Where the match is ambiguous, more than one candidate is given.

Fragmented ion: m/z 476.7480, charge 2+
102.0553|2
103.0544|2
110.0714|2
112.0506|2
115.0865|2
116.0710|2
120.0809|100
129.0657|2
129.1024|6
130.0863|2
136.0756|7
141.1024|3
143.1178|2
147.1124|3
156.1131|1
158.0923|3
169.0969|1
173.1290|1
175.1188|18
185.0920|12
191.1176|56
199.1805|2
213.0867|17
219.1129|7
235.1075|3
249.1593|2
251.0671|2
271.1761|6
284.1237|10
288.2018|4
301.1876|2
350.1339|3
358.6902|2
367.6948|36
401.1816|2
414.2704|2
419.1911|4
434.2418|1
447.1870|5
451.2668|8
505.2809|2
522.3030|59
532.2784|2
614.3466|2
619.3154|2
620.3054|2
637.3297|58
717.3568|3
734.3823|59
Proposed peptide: AFPDAYIR
Chance of being right: 0.99
Modified residues: none
Calculated mass: 951.4814 Da
Intensity explained: 90%
Bonds covered: 6 of 7
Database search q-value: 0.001
Protein match: Ribulose bisphosphate carboxylase small subunit, chloroplastic (RBCS, A0A9D4YWU3)
Neutral mass: 951.481 Da
Residues whose order the peaks leave open: A1-F2
Peak annotations:
| m/z | ion |
|---|---|
| 120.0809 | imm F |
| 136.0756 | imm Y |
| 158.0923 | y1-NH3 |
| 175.1188 | y1 |
| 185.0920 | int(PD-CO) |
| 191.1176 | a2 |
| 213.0867 | int(PD) |
| 219.1129 | b2 |
| 235.1075 | int(AY) |
| 271.1761 | y2-NH3 |
| 284.1237 | int(PDA) |
| 288.2018 | y2 |
| 350.1339 | int(DAY) |
| 358.6902 | y6-H2O^2 |
| 367.6948 | y6^2 |
| 434.2418 | y3-NH3 |
| 447.1870 | int(PDAY) |
| 451.2668 | y3 |
| 505.2809 | y4-NH3 |
| 522.3030 | y4 |
| 619.3154 | y5-H2O |
| 620.3054 | y5-NH3 |
| 637.3297 | y5 |
| 717.3568 | y6-NH3 |
| 734.3823 | y6 |

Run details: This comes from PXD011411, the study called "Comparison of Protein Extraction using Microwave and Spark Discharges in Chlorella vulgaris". The sample was sourced from Chlorella vulgaris. Cleavage enzyme: trypsin. Instrument used: Q Exactive. Fragmentation used: HCD.